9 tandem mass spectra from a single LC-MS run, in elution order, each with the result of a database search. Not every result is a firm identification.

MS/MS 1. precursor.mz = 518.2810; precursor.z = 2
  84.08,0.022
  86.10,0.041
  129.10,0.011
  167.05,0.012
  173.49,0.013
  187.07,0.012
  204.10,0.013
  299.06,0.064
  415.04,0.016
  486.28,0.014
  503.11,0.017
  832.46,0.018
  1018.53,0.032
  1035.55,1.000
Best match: KM(+15.99)KSVIENA
Match confidence: uncertain
Annotated peaks:
84.08 → imm(K-NH3)
86.10 → imm(L/I)
187.07 → y2-NH3
204.10 → y2
486.28 → parent-CH4SO++
832.46 → b7
1035.55 → parent

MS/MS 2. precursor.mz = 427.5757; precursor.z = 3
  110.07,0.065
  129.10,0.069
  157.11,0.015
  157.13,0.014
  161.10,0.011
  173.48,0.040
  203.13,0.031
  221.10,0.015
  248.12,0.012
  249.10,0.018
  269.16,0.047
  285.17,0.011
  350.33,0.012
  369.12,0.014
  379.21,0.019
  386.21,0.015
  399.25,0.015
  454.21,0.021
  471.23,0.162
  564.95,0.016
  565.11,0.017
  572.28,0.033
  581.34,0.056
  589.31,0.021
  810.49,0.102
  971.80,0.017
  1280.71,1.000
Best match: RQADTKAIQHL
Match confidence: secure
Annotated peaks:
110.07 → imm(H)
269.16 → y2
285.17 → b2
379.21 → y3-H2O
386.21 → b7++
454.21 → b4-NH3
471.23 → b4
572.28 → b5
581.34 → y5
810.49 → y7
1280.71 → parent

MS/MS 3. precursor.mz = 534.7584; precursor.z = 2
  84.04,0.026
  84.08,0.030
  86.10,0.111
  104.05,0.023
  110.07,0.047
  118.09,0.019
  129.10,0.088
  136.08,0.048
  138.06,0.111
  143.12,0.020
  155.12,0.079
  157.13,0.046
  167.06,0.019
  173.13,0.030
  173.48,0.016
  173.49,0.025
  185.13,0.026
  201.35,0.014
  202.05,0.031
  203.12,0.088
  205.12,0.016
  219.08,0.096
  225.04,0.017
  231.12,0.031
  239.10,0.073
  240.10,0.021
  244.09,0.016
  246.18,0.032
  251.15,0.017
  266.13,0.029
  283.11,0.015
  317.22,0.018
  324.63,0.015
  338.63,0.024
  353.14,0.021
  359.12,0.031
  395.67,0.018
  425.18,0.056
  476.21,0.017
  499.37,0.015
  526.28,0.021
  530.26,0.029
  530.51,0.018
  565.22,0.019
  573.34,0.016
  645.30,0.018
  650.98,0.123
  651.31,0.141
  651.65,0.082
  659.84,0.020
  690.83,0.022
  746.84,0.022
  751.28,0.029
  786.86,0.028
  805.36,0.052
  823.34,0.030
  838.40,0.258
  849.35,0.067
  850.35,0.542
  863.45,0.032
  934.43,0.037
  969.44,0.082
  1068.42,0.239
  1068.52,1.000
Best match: VMDQDYAKV
Match confidence: probable
Annotated peaks:
84.04 → imm(Q-NH3)
84.08 → imm(K-NH3)
104.05 → imm(M)
118.09 → y1
136.08 → imm(Y)
203.12 → a2
231.12 → b2
246.18 → y2
317.22 → y3
476.21 → b8++
823.34 → b7
838.40 → y7
969.44 → y8
1068.52 → parent

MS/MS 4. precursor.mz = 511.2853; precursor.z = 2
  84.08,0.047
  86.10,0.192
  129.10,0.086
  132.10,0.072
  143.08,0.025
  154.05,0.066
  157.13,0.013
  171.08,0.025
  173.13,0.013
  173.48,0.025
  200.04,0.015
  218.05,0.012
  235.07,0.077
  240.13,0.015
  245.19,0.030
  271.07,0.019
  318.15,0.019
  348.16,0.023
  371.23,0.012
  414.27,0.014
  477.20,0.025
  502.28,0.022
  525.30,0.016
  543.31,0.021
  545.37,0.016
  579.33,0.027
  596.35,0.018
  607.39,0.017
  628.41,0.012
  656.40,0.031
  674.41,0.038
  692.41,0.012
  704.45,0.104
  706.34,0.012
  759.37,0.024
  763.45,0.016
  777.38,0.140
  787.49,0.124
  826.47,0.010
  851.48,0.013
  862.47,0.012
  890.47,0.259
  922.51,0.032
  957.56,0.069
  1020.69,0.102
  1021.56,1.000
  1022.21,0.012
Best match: SM(+15.99)LEKTALL
Match confidence: secure
Annotated peaks:
84.08 → imm(K-NH3)
86.10 → imm(L/I)
132.10 → y1
171.08 → b2-CH4SO
235.07 → b2
245.19 → y2
348.16 → b3
371.23 → internal-LEK
414.27 → internal-KTAL
477.20 → b4
502.28 → parent-H2O++
545.37 → y5
656.40 → y6-H2O
674.41 → y6
706.34 → b6
759.37 → b7-H2O
777.38 → b7
787.49 → y7
826.47 → b8-CH4SO
862.47 → a8
890.47 → b8
1021.56 → parent

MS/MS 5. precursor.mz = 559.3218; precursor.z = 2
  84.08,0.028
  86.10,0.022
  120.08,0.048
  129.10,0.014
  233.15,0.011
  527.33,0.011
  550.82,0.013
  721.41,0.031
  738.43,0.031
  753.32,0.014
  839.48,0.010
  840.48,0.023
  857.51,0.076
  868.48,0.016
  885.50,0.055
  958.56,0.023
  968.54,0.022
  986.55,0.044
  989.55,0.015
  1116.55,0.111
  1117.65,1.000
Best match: KLREPNFTL
Match confidence: secure
Annotated peaks:
84.08 → imm(K-NH3)
86.10 → imm(L/I)
120.08 → imm(F)
233.15 → y2
527.33 → b4
550.82 → parent-NH3++
721.41 → b6-NH3
738.43 → b6
857.51 → a7
868.48 → b7-NH3
885.50 → b7
958.56 → a8
968.54 → b8-H2O
986.55 → b8
989.55 → y8
1117.65 → parent

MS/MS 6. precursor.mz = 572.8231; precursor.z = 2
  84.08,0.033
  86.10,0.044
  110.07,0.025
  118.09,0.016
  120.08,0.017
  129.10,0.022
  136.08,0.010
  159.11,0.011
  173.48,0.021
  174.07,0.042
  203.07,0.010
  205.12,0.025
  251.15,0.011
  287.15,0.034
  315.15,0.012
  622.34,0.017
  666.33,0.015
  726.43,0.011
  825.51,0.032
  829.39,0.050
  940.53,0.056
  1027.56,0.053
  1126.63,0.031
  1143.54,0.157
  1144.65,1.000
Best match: KLLHSFVDSV
Match confidence: probable
Annotated peaks:
84.08 → imm(K-NH3)
86.10 → imm(L/I)
110.07 → imm(H)
118.09 → y1
120.08 → imm(F)
205.12 → y2
726.43 → b6
825.51 → b7
940.53 → b8
1027.56 → b9
1144.65 → parent

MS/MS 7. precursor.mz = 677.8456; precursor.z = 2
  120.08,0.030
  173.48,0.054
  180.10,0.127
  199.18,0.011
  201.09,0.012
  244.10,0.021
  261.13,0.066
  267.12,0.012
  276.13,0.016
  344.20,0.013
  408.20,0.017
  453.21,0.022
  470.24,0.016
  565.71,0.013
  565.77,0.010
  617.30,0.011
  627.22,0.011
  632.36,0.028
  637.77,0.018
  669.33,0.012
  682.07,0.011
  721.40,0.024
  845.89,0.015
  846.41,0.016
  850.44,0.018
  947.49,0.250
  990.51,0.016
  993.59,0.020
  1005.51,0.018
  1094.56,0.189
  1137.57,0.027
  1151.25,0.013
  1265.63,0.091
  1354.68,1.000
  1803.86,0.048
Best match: LM(+15.99)FPESRIFQA
Match confidence: secure
Annotated peaks:
120.08 → imm(F)
201.09 → y2-NH3
261.13 → b2
344.20 → b3-CH4SO
408.20 → b3
470.24 → internal-PESR
669.33 → parent-NH3++
721.40 → y6
850.44 → y7
947.49 → y8
990.51 → b8
1094.56 → y9
1137.57 → b9
1265.63 → b10
1354.68 → parent

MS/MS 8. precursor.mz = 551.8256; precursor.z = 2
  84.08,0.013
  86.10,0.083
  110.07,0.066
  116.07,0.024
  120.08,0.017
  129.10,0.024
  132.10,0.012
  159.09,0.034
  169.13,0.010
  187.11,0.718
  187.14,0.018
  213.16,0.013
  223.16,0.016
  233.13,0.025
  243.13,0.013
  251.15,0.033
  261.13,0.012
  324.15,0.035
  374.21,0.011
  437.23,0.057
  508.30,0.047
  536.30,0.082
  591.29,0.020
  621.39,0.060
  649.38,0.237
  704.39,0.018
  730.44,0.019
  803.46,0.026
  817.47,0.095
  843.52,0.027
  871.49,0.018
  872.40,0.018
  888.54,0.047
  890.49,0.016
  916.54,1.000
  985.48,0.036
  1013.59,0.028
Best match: VLWHLPAVPA
Match confidence: secure
Annotated peaks:
86.10 → imm(L/I)
110.07 → imm(H)
159.09 → imm(W)
187.11 → y2
213.16 → b2
223.16 → internal-HL-CO
251.15 → internal-HL
324.15 → internal-WH
437.23 → internal-LWH
508.30 → a4
536.30 → b4
621.39 → a5
649.38 → b5
817.47 → b7
888.54 → a8
890.49 → y8
916.54 → b8
1013.59 → b9

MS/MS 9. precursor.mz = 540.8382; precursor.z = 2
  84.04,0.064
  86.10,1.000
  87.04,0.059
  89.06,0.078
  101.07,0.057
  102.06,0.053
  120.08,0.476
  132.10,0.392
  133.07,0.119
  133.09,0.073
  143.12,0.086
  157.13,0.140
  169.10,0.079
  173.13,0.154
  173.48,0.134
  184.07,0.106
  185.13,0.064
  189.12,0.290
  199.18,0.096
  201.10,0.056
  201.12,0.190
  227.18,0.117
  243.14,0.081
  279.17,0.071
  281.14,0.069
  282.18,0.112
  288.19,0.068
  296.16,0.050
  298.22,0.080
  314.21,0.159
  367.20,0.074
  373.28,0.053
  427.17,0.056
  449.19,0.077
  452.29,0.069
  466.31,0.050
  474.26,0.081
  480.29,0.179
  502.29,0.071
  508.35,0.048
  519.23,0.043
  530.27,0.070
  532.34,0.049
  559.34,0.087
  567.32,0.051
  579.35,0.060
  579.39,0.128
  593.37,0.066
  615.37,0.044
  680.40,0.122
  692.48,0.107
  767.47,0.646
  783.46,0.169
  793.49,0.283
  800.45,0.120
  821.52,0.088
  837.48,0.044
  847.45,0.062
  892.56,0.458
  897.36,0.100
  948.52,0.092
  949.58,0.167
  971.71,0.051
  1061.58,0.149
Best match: LLAPALLEQL
Match confidence: secure
Annotated peaks:
84.04 → imm(E-H2O)
86.10 → imm(L/I)
101.07 → imm(Q)
102.06 → imm(E)
132.10 → y1
199.18 → a2
227.18 → b2
243.14 → y2-NH3
282.18 → internal-LAP
298.22 → b3
466.31 → b5
502.29 → y4
579.39 → b6
615.37 → y5
692.48 → b7
783.46 → y7
821.52 → b8
837.48 → y8-NH3
949.58 → b9
Looks chimeric with: SLLPPTALVGL [z=2] - y2 189.12, b2 201.12, y3 288.19, b3 314.21, b7 680.40, y8 767.47, b8 793.49, b9 892.56

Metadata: This sample is of Homo sapiens origin. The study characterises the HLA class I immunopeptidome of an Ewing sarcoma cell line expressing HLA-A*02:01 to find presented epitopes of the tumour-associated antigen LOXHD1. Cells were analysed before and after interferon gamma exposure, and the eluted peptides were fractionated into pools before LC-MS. The peptides were analyzed without enzymatic digestion. The mass spectrometer was Orbitrap Fusion.